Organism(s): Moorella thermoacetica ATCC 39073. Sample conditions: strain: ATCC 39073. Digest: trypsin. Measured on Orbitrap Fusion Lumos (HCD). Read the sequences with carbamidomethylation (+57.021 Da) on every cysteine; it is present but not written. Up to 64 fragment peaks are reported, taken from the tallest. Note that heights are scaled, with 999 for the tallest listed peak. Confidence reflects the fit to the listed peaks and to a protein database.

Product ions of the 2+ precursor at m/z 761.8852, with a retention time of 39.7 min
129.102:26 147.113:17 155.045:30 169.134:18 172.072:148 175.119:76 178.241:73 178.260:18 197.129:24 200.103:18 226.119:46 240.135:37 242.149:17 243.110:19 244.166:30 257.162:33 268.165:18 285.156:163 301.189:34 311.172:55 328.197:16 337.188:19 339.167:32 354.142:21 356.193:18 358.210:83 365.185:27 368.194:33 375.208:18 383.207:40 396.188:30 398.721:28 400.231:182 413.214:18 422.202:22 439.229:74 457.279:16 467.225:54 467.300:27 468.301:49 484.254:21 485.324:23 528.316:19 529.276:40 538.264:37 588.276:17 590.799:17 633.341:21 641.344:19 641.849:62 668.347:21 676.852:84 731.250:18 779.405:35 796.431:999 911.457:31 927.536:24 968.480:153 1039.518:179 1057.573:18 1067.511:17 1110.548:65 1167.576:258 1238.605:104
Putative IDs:
1) GNLAGAAGDPGLEPQR - very high
Elemental formula: C63H103N21O23
Error: +1.5 ppm
Cleavages seen: 11 of 15
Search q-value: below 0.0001
Neutral mass: 1521.756 Da
Fragment ions:
129.102 26 unassigned
147.113 17 unassigned
155.045 30 b2-NH3
169.134 18 unassigned
172.072 148 b2
175.119 76 y1
178.241 73 unassigned
178.260 18 unassigned
197.129 24 unassigned
200.103 18 int(AGA)
226.119 46 int(PQ)
240.135 37 unassigned
242.149 17 int(LAG)
243.110 19 unassigned
244.166 30 unassigned
257.162 33 a3
268.165 18 int(PGL)
285.156 163 b3
301.189 34 unassigned
311.172 55 unassigned
328.197 16 a4
337.188 19 unassigned
339.167 32 b4-NH3
354.142 21 unassigned
356.193 18 b4
358.210 83 unassigned
365.185 27 unassigned
368.194 33 unassigned
375.208 18 unassigned
383.207 40 y3-NH3
396.188 30 b5-NH3
398.721 28 unassigned
400.231 182 y3
413.214 18 b5
422.202 22 unassigned
439.229 74 unassigned
457.279 16 unassigned
467.225 54 b6-NH3
467.300 27 unassigned
468.301 49 unassigned
484.254 21 b6
485.324 23 unassigned
528.316 19 unassigned
529.276 40 y4
538.264 37 b7-NH3
588.276 17 unassigned
590.799 17 unassigned
633.341 21 unassigned
641.344 19 unassigned
641.849 62 unassigned
668.347 21 unassigned
676.852 84 unassigned
731.250 18 unassigned
779.405 35 y7-NH3
796.431 999 y7
911.457 31 y8
927.536 24 unassigned
968.480 153 y9
1039.518 179 y10
1057.573 18 unassigned
1067.511 17 unassigned
1110.548 65 y11
1167.576 258 y12
1238.605 104 y13